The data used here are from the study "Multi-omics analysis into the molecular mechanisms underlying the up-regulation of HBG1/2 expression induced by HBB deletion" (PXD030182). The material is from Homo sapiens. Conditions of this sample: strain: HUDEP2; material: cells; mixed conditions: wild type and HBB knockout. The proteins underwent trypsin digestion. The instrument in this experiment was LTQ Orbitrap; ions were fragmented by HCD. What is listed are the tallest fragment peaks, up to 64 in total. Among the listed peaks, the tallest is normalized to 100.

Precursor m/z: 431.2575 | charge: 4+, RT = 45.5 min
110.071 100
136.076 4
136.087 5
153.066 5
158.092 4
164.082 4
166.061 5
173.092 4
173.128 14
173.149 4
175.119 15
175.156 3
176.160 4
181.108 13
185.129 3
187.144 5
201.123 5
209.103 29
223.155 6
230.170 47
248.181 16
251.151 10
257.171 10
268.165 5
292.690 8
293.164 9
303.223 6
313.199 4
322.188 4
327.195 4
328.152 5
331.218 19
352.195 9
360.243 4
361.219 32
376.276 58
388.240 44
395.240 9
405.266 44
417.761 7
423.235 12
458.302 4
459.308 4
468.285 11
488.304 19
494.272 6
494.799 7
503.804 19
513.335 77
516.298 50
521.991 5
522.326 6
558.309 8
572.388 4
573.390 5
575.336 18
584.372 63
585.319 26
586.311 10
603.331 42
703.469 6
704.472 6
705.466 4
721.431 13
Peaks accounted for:
y1+ +K[+229.1629]	376.276
y2+ +H	513.335
y2++	257.171
y3+ +A	584.372
y3++	292.690
y4+ +H	721.431
y4++	361.219
y5++ +L	417.761
y6++ +T	468.285
y7++ +A	503.804
b1+ +[+229.1629]-T	331.218
b2+ +G	388.240
b3+ +Q	516.298
b4+ +S	603.331
y7-H2O++	494.799
b4-H2O+	585.319
a1+	303.223
a2+	360.243
a3+	488.304
a4+	575.336
int(AT)	173.092
int(SL-CO)	173.128
int(HA-CO)	181.108
int(LA)	185.129
int(SL)	201.123
int(HA)	209.103
int(LH-CO)	223.155
int(LH)	251.151
int(LHA)	322.188
int(TLH)	352.195
int(ATLH)	423.235
immonium H	110.071
whole tag	230.170
Interpretation: [+229.1629]-TGQSLATLHAHK[+229.1629] (prob. 99%)
PTMs: a TMT 6/10/11-plex tag on the N-terminus and a TMT 6/10/11-plex tag on K12
Calculated monoisotopic mass: 1720.9990 Da
Mass error: +1.1 ppm
Share of listed intensity explained: 78%
From protein: pre-mRNA 3' end processing protein WDR33 (WDR33, Q9C0J8)
Protein's organism: Homo sapiens
Measured neutral mass: 1721.001 Da
Order taken from the database: none